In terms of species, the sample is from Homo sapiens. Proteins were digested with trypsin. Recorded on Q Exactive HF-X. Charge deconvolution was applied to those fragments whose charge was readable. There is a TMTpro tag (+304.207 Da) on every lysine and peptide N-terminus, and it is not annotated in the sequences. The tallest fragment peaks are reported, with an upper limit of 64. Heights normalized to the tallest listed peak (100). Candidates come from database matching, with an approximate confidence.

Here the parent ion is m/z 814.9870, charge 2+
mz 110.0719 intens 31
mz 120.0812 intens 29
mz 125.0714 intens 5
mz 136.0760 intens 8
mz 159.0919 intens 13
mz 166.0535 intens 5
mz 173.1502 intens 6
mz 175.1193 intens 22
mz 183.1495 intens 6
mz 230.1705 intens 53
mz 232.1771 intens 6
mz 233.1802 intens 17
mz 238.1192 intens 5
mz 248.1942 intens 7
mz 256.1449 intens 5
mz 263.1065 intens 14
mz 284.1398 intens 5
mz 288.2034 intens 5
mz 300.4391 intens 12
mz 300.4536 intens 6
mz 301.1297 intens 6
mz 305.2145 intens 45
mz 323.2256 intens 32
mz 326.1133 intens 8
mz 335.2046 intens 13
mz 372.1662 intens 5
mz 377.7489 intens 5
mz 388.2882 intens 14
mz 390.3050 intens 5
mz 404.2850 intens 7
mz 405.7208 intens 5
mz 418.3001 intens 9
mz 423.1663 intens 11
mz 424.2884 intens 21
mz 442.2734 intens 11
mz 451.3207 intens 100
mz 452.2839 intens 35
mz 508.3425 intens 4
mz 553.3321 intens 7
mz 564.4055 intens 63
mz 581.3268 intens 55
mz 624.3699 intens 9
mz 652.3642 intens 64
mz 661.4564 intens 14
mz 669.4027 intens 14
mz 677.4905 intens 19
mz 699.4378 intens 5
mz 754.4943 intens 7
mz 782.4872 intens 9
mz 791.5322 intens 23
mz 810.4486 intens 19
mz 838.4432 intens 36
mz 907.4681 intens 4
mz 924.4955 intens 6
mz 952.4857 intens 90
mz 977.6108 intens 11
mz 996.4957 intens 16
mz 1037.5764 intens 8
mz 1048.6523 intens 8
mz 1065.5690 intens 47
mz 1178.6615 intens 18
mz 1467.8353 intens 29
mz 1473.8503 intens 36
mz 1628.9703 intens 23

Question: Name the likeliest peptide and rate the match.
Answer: FEAWNIIK 99%

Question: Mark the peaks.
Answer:
120.0812  imm(F)
159.0919  imm(W)
301.1297  internal-WN
305.2145  whole tag
372.1662  internal-AWN
424.2884  a1
451.3207  y1
452.2839  b1
553.3321  a2
564.4055  y2
581.3268  b2
624.3699  a3
652.3642  b3
677.4905  y3
791.5322  y4
810.4486  a4
838.4432  b4
924.4955  a5
952.4857  b5
977.6108  y5
1037.5764  a6
1048.6523  y6
1065.5690  b6
1178.6615  b7
1628.9703  prec

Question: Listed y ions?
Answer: y1, y2, y3, y4, y5 and y6.